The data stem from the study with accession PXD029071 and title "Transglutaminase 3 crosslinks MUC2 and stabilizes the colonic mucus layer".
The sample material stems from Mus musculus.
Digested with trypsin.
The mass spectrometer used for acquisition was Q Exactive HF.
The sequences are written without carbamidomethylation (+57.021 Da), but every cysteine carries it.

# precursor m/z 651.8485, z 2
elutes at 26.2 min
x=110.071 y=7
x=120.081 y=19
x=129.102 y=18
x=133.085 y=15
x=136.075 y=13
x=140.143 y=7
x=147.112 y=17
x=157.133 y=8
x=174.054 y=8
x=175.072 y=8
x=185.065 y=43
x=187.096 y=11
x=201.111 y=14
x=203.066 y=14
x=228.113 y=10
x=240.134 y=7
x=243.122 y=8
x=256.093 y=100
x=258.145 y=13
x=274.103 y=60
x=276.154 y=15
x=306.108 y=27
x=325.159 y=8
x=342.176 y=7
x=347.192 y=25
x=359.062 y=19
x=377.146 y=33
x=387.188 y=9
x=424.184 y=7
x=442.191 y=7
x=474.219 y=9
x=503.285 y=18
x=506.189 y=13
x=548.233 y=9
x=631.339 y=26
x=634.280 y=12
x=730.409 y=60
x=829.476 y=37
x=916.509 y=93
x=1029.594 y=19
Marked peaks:
m/z 147.112: y1 +K
m/z 276.154: y2 +E
m/z 503.285: y4 +NL
m/z 631.339: y5 +Q
m/z 730.409: y6 +V
m/z 829.476: y7 +V
m/z 916.509: y8 +S
m/z 1029.594: y9 +L
m/z 203.066: b2 +DS
m/z 274.103: b3 +A
m/z 387.188: b4 +L
m/z 474.219: b5 +S
m/z 129.102: y1-H2O
m/z 258.145: y2-H2O
m/z 256.093: b3-H2O
m/z 175.072: a2
m/z 342.176: int(VQN)
Possible peptides:
- DSALSVVQNLEK	very high, 99%
Modified residues: none
Precursor mass error: -0.2 ppm
Share of listed intensity explained: 61%
Cleavages seen: 9 of 11
Protein: Talin-1 (Tln1, P26039)
Protein's organism: Mus musculus
Neutral mass: 1301.682 Da
Stretches of unproven order: D1-S2, N9-L10